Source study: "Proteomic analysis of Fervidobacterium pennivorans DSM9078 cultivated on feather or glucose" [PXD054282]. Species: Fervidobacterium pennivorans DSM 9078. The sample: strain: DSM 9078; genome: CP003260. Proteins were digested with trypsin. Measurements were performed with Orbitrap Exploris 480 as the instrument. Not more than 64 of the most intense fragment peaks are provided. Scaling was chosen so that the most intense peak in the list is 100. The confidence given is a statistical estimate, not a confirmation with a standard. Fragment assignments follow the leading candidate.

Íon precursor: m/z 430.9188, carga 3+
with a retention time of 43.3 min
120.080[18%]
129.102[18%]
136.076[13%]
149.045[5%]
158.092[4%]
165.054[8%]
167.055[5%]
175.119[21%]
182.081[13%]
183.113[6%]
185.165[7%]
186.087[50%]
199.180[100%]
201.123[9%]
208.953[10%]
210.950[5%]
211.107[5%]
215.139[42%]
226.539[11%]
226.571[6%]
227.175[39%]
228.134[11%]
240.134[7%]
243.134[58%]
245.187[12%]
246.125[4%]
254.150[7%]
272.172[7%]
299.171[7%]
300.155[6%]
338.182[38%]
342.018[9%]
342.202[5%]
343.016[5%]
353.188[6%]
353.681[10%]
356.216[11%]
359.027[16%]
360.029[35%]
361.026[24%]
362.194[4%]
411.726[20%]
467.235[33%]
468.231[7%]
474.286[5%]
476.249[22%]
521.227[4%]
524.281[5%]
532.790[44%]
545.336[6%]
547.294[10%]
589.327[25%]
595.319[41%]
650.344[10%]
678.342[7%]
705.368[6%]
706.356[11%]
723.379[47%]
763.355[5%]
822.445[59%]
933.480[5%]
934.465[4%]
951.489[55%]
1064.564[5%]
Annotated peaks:
mz,ion
136.076,imm. Y
158.092,y1-NH3+
175.119,y1+
199.180,a2+
215.139,int LE-CO
227.175,b2+
228.134,int VQ
243.134,int LE
338.182,y2+
342.202,int LEV
353.188,y5-H2O++
353.681,y5-NH3++
356.216,int LLE
362.194,y5++
411.726,y6++
476.249,y7++
524.281,y8-NH3++
532.790,y8++
589.327,y9++
595.319,y4+
705.368,y5-H2O+
706.356,y5-NH3+
723.379,y5+
822.445,y6+
933.480,y7-H2O+
934.465,y7-NH3+
951.489,y7+
1064.564,y8+
Match: ILLEVQKEYR, 0.99
Calculated mass: 1289.7343 Da
Error: +0.2 ppm
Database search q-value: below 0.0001
Protein's organism: Fervidobacterium pennivorans
Measured neutral mass: 1289.735 Da
Order not shown by the fragments: K7-E8